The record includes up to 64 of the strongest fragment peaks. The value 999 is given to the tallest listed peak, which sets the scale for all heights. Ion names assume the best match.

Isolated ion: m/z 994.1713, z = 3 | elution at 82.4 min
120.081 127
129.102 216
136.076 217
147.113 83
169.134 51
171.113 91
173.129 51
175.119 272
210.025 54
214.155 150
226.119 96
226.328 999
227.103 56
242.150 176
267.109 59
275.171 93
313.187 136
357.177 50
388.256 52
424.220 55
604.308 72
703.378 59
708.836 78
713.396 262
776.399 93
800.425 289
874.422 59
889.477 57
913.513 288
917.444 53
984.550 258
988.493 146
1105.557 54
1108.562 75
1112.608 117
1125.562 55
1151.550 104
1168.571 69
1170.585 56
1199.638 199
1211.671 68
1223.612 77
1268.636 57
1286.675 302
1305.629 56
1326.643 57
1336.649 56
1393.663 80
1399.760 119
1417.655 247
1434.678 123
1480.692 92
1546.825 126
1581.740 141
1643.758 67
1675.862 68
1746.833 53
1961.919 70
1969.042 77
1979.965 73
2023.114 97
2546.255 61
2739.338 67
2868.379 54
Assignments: 120.081 immonium F; 136.076 immonium Y; 175.119 y1; 214.155 a2; 242.150 b2; 267.109 internal HE; 313.187 b3; 424.220 b4-NH3; 708.836 b12-H2O²⁺; 713.396 y6; 800.425 y7; 874.422 b8-H2O; 913.513 y8; 984.550 y9; 988.493 y17²⁺; 1112.608 y10; 1125.562 b20-H2O²⁺; 1151.550 b10-NH3; 1168.571 b10; 1170.585 y20²⁺; 1199.638 y11; 1223.612 b22-H2O²⁺; 1286.675 y12; 1305.629 b11; 1399.760 y13; 1417.655 b12-NH3; 1434.678 b12; 1546.825 y14; 1581.740 b13; 1675.862 y15; 2739.338 y24
Candidates, best first:
1. QLAQEAHNIYHEFLSSQALSPVNIDR (firm)
Formula: C131H202N38O42
Bond coverage: 16 of 25
Neutral mass: 2979.492 Da
Residues whose order the peaks leave open: Q1-L2, Q4-A6, H7-I9, P21-D25

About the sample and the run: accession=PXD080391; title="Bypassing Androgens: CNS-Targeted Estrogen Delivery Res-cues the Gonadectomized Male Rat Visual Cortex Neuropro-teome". The sample under study is from Rattus norvegicus. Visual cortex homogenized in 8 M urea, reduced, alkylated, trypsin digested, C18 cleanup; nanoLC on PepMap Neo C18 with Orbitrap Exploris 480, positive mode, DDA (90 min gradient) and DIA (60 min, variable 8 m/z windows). Experimental condition: strain: Brown Norway; material: visual cortex; treatment: orchiectomy. Proteolysis was carried out with trypsin. Data acquired on Orbitrap Exploris 480.